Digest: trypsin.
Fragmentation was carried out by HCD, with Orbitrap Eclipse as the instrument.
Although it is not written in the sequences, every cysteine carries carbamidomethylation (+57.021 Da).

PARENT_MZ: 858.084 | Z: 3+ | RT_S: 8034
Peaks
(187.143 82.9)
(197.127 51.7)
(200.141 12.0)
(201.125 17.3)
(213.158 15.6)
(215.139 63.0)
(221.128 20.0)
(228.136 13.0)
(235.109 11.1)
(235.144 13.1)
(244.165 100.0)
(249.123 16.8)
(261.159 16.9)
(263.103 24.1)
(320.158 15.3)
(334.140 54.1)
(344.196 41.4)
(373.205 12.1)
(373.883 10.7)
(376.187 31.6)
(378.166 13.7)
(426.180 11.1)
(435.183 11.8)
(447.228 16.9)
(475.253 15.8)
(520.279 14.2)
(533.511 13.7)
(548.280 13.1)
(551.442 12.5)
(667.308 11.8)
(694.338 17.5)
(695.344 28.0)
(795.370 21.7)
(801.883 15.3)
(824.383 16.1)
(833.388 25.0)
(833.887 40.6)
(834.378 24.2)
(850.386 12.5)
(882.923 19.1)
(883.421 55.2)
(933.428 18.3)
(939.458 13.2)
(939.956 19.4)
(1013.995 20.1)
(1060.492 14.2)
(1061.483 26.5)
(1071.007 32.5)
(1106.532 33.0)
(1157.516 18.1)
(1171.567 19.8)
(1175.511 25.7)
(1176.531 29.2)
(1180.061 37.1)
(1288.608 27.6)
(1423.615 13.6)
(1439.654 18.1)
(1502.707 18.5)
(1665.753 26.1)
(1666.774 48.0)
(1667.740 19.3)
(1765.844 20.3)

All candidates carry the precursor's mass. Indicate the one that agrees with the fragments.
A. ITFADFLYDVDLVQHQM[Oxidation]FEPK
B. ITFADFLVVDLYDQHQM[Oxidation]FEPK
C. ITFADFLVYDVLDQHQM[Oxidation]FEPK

Candidate C: ITFADFLVYDVLDQHQM[Oxidation]FEPK. Matched ions (b and y): 12 for A, 14 for B and 17 for C.

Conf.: confident
What each peak is: 244.17 [y2]; 373.21 [y3]; 520.28 [y4]; 667.31 [y5]; 795.37 [y6]; 1060.49 [y8]; 1175.51 [y9]; 1288.61 [y10]; 694.34 [y11^2]; 1502.71 [y12]; 1665.75 [y13]; 833.39 [y13^2]; 882.92 [y14^2]; 939.46 [y15^2]; 215.14 [b2]; 548.28 [b5]; 695.34 [b6]; 1157.52 [y9-18]; 824.38 [y13-18^2]; 1061.48 [y17-18^2]; 197.13 [b2-18]; 344.20 [b3-18]; 187.14 [a2]; 213.16 [internal-LV]; 221.13 [internal-TF-28]; 235.11 [internal-DF-28]; 249.12 [internal-TF]; 261.16 [internal-FL]; 263.10 [internal-DF]; 320.16 [internal-TFA]; 334.14 [internal-FAD]; 376.19 [internal-DFL]; 378.17 [internal-VYD]; 447.23 [internal-ADFL]; 475.25 [internal-DFLV]; 833.89 [y13^2 M+1]; 939.96 [y15^2 M+1]